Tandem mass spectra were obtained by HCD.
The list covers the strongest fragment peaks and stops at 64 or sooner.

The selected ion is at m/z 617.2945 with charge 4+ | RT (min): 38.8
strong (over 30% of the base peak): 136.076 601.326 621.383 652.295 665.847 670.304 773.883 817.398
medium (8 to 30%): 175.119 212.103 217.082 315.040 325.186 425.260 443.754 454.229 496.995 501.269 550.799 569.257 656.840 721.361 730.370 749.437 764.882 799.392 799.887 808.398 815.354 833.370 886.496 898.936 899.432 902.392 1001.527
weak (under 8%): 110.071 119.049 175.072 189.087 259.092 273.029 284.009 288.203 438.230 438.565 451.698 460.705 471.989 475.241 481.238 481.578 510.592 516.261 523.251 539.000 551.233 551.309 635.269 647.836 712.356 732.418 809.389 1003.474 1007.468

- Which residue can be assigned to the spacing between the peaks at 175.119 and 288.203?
  Taking the difference yields 113.084, in agreement with leucine or isoleucine (L/I), residue mass 113.084.

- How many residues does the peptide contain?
  21 residues.

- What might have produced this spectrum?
  PNLEDTYSSEETVDHQPVHLR
Confidence: 0.99

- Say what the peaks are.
  110.071,imm(H)
136.076,imm(Y)
175.072,internal SS
175.119,y1
189.087,internal DT-CO
212.103,b2
217.082,internal DT
259.092,internal EE
288.203,y2
325.186,b3
425.260,y3
443.754,y7^2
454.229,b4
501.269,y8^2
516.261,y13^3
550.799,y9^2
569.257,b5
601.326,y10^2
621.383,y5
652.295,b6-H2O
656.840,y11-H2O^2
665.847,y11^2
670.304,b6
721.361,y12-H2O^2
730.370,y12^2
732.418,y6-NH3
749.437,y6
764.882,y13-H2O^2
773.883,y13^2
808.398,y14-H2O^2
815.354,b7-H2O
817.398,y14^2
833.370,b7
886.496,y7
898.936,y15^2
899.432,y15^2 M+1
902.392,b8-H2O
1001.527,y8

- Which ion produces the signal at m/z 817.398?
  The peak at m/z 817.398 is assigned to y14^2, which represents the last 14 residues (SSEETVDHQPVHLR), charge 2+.

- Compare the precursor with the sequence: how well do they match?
  The error is +1.2 ppm, given a calculated m/z of 617.2938.

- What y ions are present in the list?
  y1, y2, y3, y5, y6, y7, y8, y9, y10, y11, y12, y13, y14 and y15.